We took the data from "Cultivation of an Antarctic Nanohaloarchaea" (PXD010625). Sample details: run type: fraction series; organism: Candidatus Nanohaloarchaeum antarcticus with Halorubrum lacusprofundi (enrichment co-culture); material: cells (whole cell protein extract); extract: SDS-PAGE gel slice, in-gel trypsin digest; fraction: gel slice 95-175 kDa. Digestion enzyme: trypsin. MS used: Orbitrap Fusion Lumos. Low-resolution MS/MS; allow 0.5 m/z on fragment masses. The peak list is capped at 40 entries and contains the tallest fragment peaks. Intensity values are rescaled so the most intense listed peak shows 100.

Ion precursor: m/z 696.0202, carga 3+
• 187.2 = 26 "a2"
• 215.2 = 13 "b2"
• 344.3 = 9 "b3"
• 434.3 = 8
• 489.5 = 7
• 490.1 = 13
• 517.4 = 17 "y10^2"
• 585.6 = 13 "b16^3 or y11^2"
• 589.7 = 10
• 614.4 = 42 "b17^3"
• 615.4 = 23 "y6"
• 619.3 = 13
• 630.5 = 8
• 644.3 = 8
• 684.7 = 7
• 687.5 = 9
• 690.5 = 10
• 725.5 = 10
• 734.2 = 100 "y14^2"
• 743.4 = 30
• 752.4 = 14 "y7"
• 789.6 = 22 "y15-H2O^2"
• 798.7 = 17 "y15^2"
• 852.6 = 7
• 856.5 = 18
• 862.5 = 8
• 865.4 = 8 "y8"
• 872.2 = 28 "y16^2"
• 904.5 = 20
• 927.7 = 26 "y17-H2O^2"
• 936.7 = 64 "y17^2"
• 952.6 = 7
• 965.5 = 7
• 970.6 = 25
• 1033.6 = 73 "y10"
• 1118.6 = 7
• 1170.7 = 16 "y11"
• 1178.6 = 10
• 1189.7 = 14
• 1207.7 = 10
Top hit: TLEFEPAQHPALHPGQSAR, 99%
Modifications: none | Theoretical neutral mass: 2085.0392 Da | Error: -0.2 ppm | Intensity explained: 66% | Bonds covered: 10 of 18 | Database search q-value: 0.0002 | Observed mass: 2085.039 Da | Stretches of unproven order: T1-L2, P6-Q8, P10-A11, P14-S17, A18-R19